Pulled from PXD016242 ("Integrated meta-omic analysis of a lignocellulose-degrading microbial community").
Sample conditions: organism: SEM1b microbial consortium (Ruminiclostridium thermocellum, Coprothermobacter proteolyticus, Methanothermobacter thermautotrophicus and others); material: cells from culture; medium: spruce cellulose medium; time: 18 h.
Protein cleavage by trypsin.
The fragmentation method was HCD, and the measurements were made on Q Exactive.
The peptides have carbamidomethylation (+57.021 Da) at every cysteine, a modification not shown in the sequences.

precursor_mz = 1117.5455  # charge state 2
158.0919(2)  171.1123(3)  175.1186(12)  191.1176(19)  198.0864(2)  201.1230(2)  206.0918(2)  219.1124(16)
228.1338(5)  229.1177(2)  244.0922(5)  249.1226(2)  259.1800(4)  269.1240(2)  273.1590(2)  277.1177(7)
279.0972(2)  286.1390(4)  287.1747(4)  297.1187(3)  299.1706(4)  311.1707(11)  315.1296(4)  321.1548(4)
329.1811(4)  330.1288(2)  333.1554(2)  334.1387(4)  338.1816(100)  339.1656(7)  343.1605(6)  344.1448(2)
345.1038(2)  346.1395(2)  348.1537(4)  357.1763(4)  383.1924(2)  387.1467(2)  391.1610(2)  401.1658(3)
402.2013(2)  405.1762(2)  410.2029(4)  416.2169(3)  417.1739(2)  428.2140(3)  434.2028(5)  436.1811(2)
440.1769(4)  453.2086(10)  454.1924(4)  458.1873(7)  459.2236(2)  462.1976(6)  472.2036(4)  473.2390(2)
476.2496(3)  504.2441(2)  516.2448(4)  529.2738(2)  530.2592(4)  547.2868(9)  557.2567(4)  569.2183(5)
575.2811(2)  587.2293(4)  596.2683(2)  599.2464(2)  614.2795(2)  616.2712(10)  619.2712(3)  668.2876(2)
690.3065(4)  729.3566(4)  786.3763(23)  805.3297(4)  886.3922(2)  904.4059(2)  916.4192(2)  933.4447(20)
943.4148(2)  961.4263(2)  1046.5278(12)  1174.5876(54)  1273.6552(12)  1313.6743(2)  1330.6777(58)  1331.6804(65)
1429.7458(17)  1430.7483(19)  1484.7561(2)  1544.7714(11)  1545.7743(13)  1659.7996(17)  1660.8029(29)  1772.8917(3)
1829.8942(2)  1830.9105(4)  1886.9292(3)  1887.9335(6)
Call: AFEGGIDDVGVGALFGLYDYR, probability 0.99
Modifications: none
Theoretical neutral mass: 2233.0691 Da
Mass error: +3.3 ppm
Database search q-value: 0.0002
Precursor neutral mass: 2233.076 Da
Explained peaks:
y2 338.18
y12 M+1 1331.68
y12 1330.68
y10 1174.59
y15 M+1 1660.80
y6 786.38
y7 933.44
y13 M+1 1430.75
a2 191.12
y15 1659.80
y13 1429.75
b2 219.11
y14 M+1 1545.77
y8 1046.53
y11 1273.66
y1 175.12
y14 1544.77
y4 616.27
y3 453.21
a6 547.29
int(FE) 277.12
b5 462.20
int(GGID) 343.16
y18 M+1 1887.93
a5 434.20
int(GGI) 228.13
int(EGG) 244.09
b3 348.15
y2-NH3 321.15
b8 805.33
int(GID) 286.14
y17 M+1 1830.91
y5 729.36
int(FEG) 334.14
int(EGGI) 357.18
b7 690.31
int(GIDD) 401.17
y18 1886.93
y16 1772.89
int(GI) 171.11
b6 575.28
int(IDD) 344.14
y1-NH3 158.09
int(FEGG) 391.16
b9 904.41
y3-NH3 436.18
b10-H2O 943.41
y17 1829.89
b4 405.18
int(ID) 229.12
int(YD) 279.10
y4-NH3 599.25
b10 961.43
int(FE-CO) 249.12
int(DDV) 330.13
y7-NH3 916.42
int(ID-CO) 201.12
b9-H2O 886.39